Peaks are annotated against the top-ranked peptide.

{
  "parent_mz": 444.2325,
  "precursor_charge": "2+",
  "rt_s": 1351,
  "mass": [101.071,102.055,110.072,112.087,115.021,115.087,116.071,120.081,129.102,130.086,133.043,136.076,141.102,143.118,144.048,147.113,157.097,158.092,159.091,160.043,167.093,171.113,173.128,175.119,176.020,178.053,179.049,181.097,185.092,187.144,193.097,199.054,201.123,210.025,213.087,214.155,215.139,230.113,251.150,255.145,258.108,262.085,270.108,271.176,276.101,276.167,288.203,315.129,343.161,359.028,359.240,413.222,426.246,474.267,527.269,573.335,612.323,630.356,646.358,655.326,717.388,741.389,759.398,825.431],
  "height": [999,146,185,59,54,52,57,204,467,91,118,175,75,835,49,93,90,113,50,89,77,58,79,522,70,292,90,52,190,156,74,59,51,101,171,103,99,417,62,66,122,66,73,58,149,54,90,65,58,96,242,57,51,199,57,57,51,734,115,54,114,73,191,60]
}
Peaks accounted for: 101.071 a1, 102.055 imm(E), 112.087 imm(R-NH3), 129.102 internal GV-CO, 157.097 internal GV, 158.092 y1-NH3, 175.119 y1, 230.113 a2, 258.108 b2, 271.176 y2-NH3, 288.203 y2, 315.129 b3, 343.161 internal GVDA, 359.240 y3, 474.267 y4, 573.335 y5, 630.356 y6, 741.389 y7-H2O, 759.398 y7
Hits:
  (cam)-AEGVDAIR: very likely
Error: -0.4 ppm | Explained intensity: 49% | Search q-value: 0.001 | Precursor neutral mass: 886.450 Da | Order not shown by the fragments: none

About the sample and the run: Organism of origin: Macrostomum lignano. Digestion protease: trypsin. Acquisition: HCD on Q Exactive.